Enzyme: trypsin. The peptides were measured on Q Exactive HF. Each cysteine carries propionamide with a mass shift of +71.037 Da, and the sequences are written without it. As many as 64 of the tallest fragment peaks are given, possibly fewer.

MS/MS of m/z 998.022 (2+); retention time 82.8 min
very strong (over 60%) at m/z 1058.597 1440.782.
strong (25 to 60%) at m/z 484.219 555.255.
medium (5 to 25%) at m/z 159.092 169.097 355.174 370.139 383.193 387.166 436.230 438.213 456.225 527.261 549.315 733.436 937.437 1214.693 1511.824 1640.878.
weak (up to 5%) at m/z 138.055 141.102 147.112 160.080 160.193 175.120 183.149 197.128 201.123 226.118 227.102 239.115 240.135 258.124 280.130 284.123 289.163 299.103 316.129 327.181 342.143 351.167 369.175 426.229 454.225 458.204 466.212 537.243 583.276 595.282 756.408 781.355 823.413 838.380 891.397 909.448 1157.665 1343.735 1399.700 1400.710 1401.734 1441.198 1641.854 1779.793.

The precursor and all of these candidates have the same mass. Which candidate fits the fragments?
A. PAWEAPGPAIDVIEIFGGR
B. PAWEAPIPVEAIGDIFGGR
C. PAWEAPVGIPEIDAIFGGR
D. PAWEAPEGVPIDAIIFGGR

Pick D, PAWEAPEGVPIDAIIFGGR. Per candidate, the matched b and y ions number 13 for A, 13 for B, 13 for C and 20 for D.

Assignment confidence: high, 99%
Ion assignments: y1 at 175.120 | y3 at 289.163 | y4 at 436.230 | y5 at 549.315 | y7 at 733.436 | y10 at 1058.597 | y11 at 1157.665 | y12 at 1214.693 | y13 at 1343.735 | y14 at 1440.782 | y15 at 1511.824 | y15++ at 756.408 | y16 at 1640.878 | b2 at 169.097 | b3 at 355.174 | b4 at 484.219 | b5 at 555.255 | b7 at 781.355 | b8 at 838.380 | b9 at 937.437 | b4-H2O at 466.212 | b5-H2O at 537.243 | a2 at 141.102 | a3 at 327.181 | a4 at 456.225 | a5 at 527.261 | a9 at 909.448 | internal VP at 197.128 | internal PE at 227.102 | internal AW at 258.124 | internal PEG at 284.123 | internal WE at 316.129 | internal PEGV at 383.193 | internal AWE at 387.166 | internal AWEA at 458.204 | Imm-W at 159.092